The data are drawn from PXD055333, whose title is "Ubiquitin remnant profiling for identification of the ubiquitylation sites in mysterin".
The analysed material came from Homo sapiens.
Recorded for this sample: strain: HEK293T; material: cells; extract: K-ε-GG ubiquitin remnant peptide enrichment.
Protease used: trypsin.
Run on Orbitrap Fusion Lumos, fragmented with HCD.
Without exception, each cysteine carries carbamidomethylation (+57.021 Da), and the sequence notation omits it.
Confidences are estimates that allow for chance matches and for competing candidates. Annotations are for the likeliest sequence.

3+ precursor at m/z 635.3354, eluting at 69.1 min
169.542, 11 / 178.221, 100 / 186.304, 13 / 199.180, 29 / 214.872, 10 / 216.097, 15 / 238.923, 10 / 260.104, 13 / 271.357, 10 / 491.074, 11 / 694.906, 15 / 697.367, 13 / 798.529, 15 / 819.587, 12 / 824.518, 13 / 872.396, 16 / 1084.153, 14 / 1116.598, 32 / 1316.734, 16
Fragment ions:
1116.598,y_9
1316.734,y_11 +SL
216.097,b_2 +SQ
Likeliest peptide: SQGMALSLGDK[GG]INLSQK
Est. probability: 45%
Competing matches: SQGMALSLGDKINLSQK[GG] (15%)
Measured neutral mass: 1902.984 Da